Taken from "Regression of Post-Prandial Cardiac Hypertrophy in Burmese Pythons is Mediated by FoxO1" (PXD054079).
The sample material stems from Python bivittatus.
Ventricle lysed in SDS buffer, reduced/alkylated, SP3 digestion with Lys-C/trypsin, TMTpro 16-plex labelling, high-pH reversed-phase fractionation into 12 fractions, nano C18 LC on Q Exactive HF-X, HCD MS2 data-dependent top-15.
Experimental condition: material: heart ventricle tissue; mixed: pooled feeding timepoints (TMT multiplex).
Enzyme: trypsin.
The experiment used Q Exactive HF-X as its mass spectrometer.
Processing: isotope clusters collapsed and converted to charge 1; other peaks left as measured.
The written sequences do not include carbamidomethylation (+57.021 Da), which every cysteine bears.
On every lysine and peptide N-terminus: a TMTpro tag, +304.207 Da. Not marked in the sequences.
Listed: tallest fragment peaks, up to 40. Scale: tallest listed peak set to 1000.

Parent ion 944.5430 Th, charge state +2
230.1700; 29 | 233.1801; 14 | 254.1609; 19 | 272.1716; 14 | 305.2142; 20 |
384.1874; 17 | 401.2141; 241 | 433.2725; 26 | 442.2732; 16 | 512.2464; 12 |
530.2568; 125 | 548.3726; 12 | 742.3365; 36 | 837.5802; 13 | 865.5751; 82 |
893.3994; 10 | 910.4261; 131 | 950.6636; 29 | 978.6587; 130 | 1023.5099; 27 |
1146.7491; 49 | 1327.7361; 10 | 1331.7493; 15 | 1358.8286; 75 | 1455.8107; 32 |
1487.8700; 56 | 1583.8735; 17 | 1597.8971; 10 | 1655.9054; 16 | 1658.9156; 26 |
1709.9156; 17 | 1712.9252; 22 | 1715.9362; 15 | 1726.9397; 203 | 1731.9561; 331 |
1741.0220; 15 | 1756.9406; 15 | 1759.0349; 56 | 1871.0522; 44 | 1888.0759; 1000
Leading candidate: QKIPAPDEPRE [99%]
Chemical formula: C71[13C]14H140N18[15N]4O25; Calculated monoisotopic mass: 1887.0711 Da; Error: +0.2 ppm; Intensity explained: 70%; Backbone bonds with an ion: 7 of 10; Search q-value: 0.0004; Protein: Alpha-1,4 glucan phosphorylase (PYGM, A0A9F5J0H7); Residues: 758-768; Organism: Python bivittatus; Precursor neutral mass: 1887.071 Da; Order not shown by the fragments: P4-A5, P6-D7, P9-R10
Marked peaks:
230.1700; 29 [unknown] | 233.1801; 14 [unknown] | 254.1609; 19 [unknown] | 272.1716; 14 [unknown] | 305.2142; 20 [whole tag] |
384.1874; 17 [y3-NH3] | 401.2141; 241 [y3] | 433.2725; 26 [b1] | 442.2732; 16 [unknown] | 512.2464; 12 [y4-H2O] |
530.2568; 125 [y4] | 548.3726; 12 [unknown] | 742.3365; 36 [y6] | 837.5802; 13 [a2] | 865.5751; 82 [b2] |
893.3994; 10 [y8-NH3] | 910.4261; 131 [y8] | 950.6636; 29 [a3] | 978.6587; 130 [b3] | 1023.5099; 27 [y9] |
1146.7491; 49 [b5] | 1327.7361; 10 [unknown] | 1331.7493; 15 [unknown] | 1358.8286; 75 [b7] | 1455.8107; 32 [y10] |
1487.8700; 56 [b8] | 1583.8735; 17 [unknown] | 1597.8971; 10 [unknown] | 1655.9054; 16 [unknown] | 1658.9156; 26 [unknown] |
1709.9156; 17 [unknown] | 1712.9252; 22 [unknown] | 1715.9362; 15 [unknown] | 1726.9397; 203 [unknown] | 1731.9561; 331 [unknown] |
1741.0220; 15 [b10] | 1756.9406; 15 [unknown] | 1759.0349; 56 [unknown] | 1871.0522; 44 [unknown] | 1888.0759; 1000 [precursor]